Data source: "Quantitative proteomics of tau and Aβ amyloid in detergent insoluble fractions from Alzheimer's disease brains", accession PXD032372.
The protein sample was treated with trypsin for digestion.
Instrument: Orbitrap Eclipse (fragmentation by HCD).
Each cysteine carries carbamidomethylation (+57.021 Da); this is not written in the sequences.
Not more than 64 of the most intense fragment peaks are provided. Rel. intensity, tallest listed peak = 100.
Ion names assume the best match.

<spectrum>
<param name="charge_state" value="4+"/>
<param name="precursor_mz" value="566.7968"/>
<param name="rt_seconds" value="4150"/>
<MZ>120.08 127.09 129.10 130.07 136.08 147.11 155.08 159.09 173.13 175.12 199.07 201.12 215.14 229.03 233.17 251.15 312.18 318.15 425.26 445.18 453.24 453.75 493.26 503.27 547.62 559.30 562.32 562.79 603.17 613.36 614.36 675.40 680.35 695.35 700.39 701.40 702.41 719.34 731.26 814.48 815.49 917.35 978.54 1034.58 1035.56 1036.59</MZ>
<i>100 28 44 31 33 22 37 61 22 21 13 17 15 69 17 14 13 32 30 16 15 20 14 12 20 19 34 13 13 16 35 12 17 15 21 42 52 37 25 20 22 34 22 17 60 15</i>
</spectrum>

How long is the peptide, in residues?
19 residues in total.

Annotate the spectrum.
127.09 a2, 155.08 b2, 159.09 imm W, 175.12 y1, 312.18 y2, 425.26 y3, 453.24 b8++, 559.30 y9++, 562.32 y4, 675.40 y5, 680.35 y11++, 695.35 b12++

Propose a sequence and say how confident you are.
#1 GPAHDKLWNQLEAEIHLHR - 0.99

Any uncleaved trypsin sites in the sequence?
1 found, after K6.

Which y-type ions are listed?
y1, y2, y3, y4, y5, y9 and y11.

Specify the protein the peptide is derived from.
Golgi-associated PDZ and coiled-coil motif-containing protein (GOPC, Q9HD26), residues 230 to 248.